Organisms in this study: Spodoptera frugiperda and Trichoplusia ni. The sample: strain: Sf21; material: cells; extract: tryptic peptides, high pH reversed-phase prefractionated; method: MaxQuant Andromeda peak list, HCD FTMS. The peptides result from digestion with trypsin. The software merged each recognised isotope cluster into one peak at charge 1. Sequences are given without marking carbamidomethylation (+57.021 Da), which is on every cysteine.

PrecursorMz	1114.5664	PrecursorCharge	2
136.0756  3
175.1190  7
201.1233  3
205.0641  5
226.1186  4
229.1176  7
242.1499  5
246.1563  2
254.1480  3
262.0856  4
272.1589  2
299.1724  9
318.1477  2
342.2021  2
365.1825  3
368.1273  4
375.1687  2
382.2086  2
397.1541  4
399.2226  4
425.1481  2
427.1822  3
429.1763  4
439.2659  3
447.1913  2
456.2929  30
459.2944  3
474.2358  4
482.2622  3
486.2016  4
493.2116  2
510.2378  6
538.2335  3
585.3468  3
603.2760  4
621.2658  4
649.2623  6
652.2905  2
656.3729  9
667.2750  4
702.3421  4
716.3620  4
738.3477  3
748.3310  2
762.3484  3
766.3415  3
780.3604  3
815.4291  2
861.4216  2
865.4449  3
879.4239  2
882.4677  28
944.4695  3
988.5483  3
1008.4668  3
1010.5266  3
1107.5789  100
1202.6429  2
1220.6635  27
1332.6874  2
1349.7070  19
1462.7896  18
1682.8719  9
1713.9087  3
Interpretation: VELGM(ox)GYLELPQPEAEPLAR, probability 0.99
Calculated monoisotopic mass: 2227.1195 Da
Share of listed intensity explained: 80%
Residues the ladder does not order: V1-E2, P13-E14, A15-E16, P17-L18
Explained peaks: 1107.5789 y10, 456.2929 y4, 882.4677 y8, 1220.6635 y11, 1349.7070 y12, 1462.7896 y13, 656.3729 y6, 1682.8719 y15, 229.1176 b2, 175.1190 y1, 205.0641 internal GM(ox), 702.3421 b7-CH4SO, 603.2760 b6, 262.0856 internal GM(ox)G, 399.2226 b4, 368.1273 internal M(ox)GY, 226.1186 internal PQ, 439.2659 y4-NH3, 201.1233 a2, 738.3477 a7, 766.3415 b7, 427.1822 internal PEAE, 136.0756 Imm-Y, 482.2622 b5-CH4SO, 1010.5266 y9, 865.4449 y8-NH3, 1008.4668 b9, 944.4695 b9-CH4SO, 861.4216 b8-H2O, 375.1687 internal LGM(ox)G, 879.4239 b8, 1202.6429 y11-H2O, 425.1481 internal GM(ox)GY, 1332.6874 y12-NH3, 246.1563 y2, 318.1477 internal LGM(ox), 748.3310 b7-H2O, 342.2021 b3, 447.1913 internal ELGM(ox), 815.4291 b8-CH4SO, 652.2905 internal PQPEAE